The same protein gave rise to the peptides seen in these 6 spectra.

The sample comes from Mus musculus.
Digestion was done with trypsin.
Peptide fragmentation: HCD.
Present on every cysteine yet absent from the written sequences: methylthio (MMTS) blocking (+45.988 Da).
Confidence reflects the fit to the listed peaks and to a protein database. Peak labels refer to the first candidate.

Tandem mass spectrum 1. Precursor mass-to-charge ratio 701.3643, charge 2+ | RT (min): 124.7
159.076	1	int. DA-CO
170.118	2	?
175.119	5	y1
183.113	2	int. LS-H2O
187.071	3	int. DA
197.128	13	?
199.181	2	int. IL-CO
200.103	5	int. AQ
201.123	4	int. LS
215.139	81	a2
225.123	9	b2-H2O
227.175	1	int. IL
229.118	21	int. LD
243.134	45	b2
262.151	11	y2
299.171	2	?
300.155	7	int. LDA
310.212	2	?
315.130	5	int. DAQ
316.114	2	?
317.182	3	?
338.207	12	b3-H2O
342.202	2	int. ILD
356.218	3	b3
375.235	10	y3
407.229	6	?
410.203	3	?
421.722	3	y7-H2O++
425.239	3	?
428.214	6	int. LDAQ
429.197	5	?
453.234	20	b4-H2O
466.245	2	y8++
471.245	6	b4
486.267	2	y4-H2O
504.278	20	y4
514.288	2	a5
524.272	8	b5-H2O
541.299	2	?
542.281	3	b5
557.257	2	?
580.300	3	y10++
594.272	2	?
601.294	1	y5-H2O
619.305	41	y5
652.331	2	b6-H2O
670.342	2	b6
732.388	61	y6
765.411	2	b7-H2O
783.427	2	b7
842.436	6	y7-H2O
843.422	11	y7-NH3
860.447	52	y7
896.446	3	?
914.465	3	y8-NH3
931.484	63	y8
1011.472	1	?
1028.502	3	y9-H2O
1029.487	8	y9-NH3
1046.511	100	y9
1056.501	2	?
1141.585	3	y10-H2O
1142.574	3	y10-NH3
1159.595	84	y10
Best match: EILDAQLDELSR [99%]

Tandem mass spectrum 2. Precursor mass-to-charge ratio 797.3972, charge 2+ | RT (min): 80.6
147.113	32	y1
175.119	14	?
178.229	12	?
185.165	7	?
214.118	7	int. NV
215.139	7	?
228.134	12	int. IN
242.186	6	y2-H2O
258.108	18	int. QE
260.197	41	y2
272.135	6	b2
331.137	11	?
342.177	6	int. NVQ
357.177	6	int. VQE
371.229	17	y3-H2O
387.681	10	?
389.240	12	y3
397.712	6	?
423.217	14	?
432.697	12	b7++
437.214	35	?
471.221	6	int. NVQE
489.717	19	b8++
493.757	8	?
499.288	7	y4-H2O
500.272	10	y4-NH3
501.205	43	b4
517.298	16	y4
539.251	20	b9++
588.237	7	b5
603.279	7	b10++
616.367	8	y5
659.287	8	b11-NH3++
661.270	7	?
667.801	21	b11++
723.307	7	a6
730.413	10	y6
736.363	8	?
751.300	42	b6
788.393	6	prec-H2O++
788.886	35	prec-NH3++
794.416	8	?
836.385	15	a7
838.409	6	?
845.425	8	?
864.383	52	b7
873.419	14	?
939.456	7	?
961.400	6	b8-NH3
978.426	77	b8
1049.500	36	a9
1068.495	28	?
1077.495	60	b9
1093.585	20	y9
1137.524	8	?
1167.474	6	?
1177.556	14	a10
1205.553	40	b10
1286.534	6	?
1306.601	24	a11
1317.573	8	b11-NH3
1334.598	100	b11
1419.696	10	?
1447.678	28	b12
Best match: RDNDSYINVQEIK [99%]

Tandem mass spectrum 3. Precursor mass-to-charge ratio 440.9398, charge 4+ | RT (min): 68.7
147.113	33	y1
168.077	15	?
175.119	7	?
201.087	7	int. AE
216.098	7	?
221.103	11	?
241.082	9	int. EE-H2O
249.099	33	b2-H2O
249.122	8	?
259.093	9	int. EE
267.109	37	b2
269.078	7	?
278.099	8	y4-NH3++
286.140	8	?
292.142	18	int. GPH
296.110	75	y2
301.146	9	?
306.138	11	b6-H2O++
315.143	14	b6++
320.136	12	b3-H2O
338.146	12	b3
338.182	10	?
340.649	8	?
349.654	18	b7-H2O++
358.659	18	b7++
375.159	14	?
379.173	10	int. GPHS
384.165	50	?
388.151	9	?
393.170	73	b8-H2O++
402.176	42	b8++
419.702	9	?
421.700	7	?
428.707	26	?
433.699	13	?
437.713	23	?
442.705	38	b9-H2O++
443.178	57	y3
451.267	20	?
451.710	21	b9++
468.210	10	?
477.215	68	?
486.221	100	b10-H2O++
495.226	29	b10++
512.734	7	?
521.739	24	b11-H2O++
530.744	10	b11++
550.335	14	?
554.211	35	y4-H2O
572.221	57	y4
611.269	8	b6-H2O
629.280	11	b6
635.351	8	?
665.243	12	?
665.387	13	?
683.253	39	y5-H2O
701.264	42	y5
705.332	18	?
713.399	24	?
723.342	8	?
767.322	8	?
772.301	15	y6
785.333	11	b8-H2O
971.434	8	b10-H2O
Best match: EHAGPHSSVSAEEFCK [99%]

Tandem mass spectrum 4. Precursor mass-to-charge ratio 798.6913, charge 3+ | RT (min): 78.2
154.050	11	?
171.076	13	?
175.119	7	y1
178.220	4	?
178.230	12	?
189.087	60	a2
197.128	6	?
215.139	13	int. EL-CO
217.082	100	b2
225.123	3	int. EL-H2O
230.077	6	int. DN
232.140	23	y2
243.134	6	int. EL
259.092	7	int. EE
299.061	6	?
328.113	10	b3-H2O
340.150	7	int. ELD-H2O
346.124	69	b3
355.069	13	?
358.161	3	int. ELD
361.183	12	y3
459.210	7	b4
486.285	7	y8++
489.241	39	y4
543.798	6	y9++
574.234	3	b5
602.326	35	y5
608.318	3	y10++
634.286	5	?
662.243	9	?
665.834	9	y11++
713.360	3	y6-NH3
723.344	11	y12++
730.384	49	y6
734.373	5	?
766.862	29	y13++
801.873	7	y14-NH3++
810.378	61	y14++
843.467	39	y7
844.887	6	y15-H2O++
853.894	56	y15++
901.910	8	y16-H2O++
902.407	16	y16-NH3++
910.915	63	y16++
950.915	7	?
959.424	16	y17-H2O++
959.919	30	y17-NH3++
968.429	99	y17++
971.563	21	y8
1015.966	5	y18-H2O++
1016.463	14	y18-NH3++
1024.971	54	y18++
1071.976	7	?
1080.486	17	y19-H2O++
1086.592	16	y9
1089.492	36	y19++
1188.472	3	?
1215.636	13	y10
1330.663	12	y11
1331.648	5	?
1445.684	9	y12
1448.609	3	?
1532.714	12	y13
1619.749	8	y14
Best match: SEELDNSSSDDEDKLQIQEGR [99%]

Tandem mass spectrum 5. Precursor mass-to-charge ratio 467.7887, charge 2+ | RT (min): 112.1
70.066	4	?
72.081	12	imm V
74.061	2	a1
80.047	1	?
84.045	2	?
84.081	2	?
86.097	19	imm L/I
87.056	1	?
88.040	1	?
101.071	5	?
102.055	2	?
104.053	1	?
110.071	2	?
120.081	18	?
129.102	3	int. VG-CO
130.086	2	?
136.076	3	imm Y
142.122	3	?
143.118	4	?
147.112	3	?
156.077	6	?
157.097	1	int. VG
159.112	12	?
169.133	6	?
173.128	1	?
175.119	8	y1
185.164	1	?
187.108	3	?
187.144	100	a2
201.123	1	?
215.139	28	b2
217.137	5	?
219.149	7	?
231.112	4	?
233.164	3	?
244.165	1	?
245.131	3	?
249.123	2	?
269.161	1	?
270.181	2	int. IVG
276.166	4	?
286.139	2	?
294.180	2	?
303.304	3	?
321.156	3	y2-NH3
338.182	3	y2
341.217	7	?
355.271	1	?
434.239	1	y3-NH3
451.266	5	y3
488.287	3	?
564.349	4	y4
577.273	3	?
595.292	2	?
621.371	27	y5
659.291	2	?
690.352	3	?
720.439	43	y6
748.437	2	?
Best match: TIVGLLYR [99%]

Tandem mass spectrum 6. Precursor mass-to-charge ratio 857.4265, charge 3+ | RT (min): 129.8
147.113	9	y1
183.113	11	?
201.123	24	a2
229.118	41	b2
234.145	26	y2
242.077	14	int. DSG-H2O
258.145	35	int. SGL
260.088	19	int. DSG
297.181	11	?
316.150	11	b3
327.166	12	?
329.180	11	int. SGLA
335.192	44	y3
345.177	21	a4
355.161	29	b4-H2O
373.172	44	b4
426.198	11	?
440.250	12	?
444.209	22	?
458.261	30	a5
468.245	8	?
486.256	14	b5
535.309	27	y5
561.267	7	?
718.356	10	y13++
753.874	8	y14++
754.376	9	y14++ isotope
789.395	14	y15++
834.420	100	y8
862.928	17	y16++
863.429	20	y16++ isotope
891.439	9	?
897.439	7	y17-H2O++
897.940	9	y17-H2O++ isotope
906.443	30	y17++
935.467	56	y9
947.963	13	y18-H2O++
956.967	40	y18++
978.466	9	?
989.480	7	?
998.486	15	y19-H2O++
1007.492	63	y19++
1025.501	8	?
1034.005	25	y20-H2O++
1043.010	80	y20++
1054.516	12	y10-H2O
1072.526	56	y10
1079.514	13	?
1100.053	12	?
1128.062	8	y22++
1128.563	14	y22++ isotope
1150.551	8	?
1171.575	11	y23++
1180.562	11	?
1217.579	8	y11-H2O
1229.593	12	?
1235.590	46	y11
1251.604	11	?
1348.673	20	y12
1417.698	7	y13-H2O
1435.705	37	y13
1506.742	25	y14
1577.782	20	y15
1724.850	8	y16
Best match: LDSGLATTSFAASLYHTPSDTVTSK [99%]

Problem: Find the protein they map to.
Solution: Probable helicase senataxin (Setx, A2AKX3).